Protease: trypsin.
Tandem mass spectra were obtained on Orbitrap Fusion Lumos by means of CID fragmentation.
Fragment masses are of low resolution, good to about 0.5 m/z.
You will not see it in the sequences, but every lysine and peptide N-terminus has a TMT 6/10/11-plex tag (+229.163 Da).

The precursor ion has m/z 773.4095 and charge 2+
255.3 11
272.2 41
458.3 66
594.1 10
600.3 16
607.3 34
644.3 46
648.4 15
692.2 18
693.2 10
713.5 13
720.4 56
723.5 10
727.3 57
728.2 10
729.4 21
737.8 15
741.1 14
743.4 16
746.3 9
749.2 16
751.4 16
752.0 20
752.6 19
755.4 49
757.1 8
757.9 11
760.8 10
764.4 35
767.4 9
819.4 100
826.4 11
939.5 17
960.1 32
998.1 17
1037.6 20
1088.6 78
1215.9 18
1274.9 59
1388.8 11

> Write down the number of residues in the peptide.
12 residues.

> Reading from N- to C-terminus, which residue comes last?
R, arginine.

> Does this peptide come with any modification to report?
None to report.

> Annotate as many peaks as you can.
272.2: y_2 +PR; 458.3: y_4 +GE; 727.3: y_7 +PGD; 826.4: y_8 +V; 939.5: y_9 +L; 1215.9: y_11 +FE; 607.3: b_3 +TFE; 720.4: b_4 +L; 819.4: b_5 +V; 1088.6: b_8 +PGD; 1274.9: b_10 +GE; 255.3: y_2-NH3; 764.4: prec-H2O++; 728.2: y_7 13C

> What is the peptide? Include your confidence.
TFELVPGDGEPR
Estimated confidence: almost certain